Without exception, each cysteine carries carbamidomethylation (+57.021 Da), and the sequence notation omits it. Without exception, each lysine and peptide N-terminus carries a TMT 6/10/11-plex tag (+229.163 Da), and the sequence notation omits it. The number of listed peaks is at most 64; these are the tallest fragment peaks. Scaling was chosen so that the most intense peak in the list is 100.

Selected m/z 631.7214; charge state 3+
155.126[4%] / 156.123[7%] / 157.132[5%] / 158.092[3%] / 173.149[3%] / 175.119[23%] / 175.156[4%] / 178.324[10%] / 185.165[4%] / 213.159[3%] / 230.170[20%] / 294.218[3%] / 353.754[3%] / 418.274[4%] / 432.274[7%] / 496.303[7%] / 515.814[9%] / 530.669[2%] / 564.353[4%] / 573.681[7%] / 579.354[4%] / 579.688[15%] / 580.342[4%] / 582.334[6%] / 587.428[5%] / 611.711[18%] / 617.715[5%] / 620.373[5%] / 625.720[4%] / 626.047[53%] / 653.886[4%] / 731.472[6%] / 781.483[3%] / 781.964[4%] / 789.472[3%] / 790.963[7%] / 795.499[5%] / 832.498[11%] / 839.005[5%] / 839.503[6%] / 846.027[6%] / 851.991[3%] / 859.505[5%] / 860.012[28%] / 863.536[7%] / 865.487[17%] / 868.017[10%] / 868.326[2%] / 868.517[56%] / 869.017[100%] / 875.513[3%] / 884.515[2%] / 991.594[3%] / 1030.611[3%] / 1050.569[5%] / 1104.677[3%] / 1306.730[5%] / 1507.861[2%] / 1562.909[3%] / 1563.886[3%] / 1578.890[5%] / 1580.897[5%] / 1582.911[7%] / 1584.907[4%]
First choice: KFEQLKQER
Probability correct: 99%
PTMs: only the fixed ones | Chemical formula: C77[13C]12H148N19[15N]3O22 | Calculated mass: 1892.1452 Da | Explained intensity: 34% | Backbone bonds with an ion: 8 of 8 | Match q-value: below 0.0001
Matched peaks:
y1 175.119
y4 789.472
y6 1030.611
y6^2 515.814
y7^2 580.342
y8 1306.730
b1 587.428
b1^2 294.218
b3 863.536
b3^2 432.274
b4 991.594
b4^2 496.303
b5 1104.677
b6^2 731.472
b7^2 795.499
b8^2 860.012
y1-NH3 158.092
precursor-H2O^3 625.720
precursor-NH3^3 626.047
intact tag 230.170

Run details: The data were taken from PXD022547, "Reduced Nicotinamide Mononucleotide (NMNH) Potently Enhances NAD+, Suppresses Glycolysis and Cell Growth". The sample analysed here came from Homo sapiens. Experimental condition: material: cultured cells. The enzyme used for digestion was trypsin. MS instrument: Orbitrap Fusion Lumos | fragmentation: HCD.